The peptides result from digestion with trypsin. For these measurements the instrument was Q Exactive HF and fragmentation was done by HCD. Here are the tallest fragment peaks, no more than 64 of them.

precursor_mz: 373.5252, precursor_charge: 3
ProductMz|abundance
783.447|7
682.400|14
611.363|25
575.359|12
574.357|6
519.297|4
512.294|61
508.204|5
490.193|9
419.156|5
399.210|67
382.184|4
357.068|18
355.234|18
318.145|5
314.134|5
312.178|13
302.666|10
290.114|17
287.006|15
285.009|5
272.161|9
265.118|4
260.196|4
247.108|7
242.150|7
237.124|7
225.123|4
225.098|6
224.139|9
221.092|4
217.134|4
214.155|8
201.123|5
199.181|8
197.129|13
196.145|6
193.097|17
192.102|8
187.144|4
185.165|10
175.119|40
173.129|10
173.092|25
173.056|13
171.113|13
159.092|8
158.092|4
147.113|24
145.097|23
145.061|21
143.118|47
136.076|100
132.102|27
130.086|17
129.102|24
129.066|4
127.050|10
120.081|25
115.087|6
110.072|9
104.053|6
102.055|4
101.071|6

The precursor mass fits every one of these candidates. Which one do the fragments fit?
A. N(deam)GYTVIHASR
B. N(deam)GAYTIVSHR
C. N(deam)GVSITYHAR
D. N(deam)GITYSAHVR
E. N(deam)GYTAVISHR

Candidate E, N(deam)GYTAVISHR.

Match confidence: 98%
Annotated peaks:
mz,ion
175.119,y1+
312.178,y2+
399.210,y3+
512.294,y4+
611.363,y5+
682.400,y6+
783.447,y7+
173.056,b2+
508.204,b5+
158.092,y1-NH3+
382.184,y3-NH3+
419.156,b4-H2O+
490.193,b5-H2O+
145.061,a2+
143.118,internal AV-CO
145.097,internal TA-CO
171.113,internal AV
173.092,internal TA
173.129,internal IS-CO
193.097,internal GY-CO
201.123,internal IS
221.092,internal GY
225.098,internal SH
237.124,internal YT-CO
247.108,internal YT-H2O
265.118,internal YT
272.161,internal TAV
110.072,imm. H
136.076,imm. Y